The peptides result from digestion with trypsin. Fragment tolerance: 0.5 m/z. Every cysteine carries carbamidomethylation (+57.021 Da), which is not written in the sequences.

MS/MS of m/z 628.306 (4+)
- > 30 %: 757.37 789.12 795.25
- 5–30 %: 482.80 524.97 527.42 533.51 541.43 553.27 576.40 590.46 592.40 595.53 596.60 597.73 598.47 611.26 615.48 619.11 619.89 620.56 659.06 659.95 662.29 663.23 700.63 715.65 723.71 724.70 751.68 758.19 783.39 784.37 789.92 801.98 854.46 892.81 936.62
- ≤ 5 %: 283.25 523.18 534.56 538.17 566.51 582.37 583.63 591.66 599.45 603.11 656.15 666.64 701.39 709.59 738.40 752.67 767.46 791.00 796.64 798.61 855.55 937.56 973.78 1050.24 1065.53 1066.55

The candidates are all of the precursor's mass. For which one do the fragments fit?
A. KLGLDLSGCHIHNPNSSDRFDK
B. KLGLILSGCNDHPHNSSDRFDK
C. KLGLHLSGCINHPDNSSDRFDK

(A)
Matched b and y fragment ions: 31 for A, 19 for B and 17 for C.

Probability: 0.99
Fragment matches: b5+ 527.42, y9++ 533.51, b17+++ 611.26, y11++ 659.06, y5-H2O+ or y17+++ 662.29, y18+++ 700.63, b13++ 723.71, y20+++ 757.37, y7+ 854.46, y7+ 13C 855.55, y9+ 1065.53